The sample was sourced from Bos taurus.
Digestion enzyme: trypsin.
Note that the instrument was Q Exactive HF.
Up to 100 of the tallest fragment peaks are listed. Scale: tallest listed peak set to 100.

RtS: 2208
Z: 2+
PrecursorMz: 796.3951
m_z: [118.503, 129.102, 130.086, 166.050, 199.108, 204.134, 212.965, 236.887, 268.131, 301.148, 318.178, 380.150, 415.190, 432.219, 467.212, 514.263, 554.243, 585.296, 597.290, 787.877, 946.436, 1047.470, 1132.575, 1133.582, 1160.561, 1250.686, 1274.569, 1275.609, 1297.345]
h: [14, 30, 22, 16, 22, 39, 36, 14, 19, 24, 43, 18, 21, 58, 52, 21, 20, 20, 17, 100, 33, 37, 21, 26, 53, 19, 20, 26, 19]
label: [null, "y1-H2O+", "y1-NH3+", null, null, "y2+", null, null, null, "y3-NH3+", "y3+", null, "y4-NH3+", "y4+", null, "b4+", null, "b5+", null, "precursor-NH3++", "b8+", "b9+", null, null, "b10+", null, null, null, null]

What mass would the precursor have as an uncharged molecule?
Multiplying (m/z − 1.00728) by 2 gives a neutral mass of 1590.776 Da.

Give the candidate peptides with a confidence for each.
RDEIATMETINNGK
Estimated probability: 90%

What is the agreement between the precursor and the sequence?
The m/z calculates to 796.3909, so the error is +5.3 ppm.